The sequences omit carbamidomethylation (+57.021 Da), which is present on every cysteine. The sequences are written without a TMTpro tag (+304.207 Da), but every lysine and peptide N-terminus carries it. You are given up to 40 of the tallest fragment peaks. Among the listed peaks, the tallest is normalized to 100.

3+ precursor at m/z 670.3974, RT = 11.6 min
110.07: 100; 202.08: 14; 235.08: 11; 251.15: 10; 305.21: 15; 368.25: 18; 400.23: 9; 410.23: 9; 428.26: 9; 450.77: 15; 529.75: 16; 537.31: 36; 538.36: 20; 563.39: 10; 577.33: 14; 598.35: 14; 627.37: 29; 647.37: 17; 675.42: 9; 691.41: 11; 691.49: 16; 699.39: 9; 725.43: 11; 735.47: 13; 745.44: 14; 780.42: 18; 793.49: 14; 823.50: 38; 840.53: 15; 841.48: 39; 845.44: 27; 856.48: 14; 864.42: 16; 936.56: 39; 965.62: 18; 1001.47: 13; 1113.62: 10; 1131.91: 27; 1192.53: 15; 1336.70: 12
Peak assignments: 110.07: imm. H, 305.21: whole tag, 537.31: b7^2, 538.36: y2, 735.47: b4, 823.50: y4, 936.56: b6
Proposed sequence: IFGLSNHLVWSK - 0.55
Measured neutral mass: 2008.170 Da

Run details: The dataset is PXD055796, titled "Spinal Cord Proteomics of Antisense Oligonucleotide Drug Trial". The sample material stems from Homo sapiens. Sample details: run type: fraction series; material: spinal cord tissue; extract: high-pH reversed-phase peptide fraction; fraction: 57. Protease: trypsin. Data were collected with HCD fragmentation on Orbitrap Astral.